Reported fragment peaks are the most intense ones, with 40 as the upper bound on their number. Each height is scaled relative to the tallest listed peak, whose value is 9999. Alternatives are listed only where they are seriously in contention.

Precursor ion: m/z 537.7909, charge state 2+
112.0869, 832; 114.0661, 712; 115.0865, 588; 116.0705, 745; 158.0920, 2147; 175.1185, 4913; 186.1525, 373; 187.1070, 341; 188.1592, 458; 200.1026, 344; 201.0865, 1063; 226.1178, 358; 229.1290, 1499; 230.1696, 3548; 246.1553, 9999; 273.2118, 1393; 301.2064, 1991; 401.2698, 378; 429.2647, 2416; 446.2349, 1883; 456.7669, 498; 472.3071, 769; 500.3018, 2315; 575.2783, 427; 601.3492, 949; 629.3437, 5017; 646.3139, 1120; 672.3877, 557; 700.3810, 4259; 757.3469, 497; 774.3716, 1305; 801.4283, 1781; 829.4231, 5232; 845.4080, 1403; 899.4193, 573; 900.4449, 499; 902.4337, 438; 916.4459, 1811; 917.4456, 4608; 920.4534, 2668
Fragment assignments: {"y1 +R": 175.1185, "y2 +A": 246.1553, "y4 +AE": 446.2349, "y5 +E": 575.2783, "y6 +A": 646.3139, "y7 +Q": 774.3716, "b1 +[TMT6plex]-A": 301.2064, "b2 +Q": 429.2647, "b3 +A": 500.3018, "b4 +E": 629.3437, "b5 +A": 700.3810, "b6 +E": 829.4231, "y1-NH3": 158.0920, "y2-NH3": 229.1290, "y7-NH3": 757.3469, "a1": 273.2118, "a2": 401.2698, "a3": 472.3071, "a4": 601.3492, "a5": 672.3877, "a6": 801.4283, "int QA": 200.1026, "int AE": 201.0865, "immonium R-NH3": 112.0869, "whole tag": 230.1696}
Leading candidate: [TMT6plex]-AQAEAEAR
Chance of being right: 99%
Modified residues: a TMT 6/10/11-plex tag on the N-terminus
Formula: C41[13C]4H76N13[15N]O16
Calculated mass: 1073.5668 Da
Precursor error: +0.4 ppm
Explained intensity: 78%
Cleavages seen: 7 of 7
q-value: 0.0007
Measured neutral mass: 1073.567 Da
Residues whose order the peaks leave open: none

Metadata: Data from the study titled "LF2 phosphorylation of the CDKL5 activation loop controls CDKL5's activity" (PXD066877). Organism(s): Chlamydomonas reinhardtii. Sample details: method: TMT 6-plex, Q Exactive Plus. Digestion enzyme: trypsin. Fragmentation was carried out by HCD.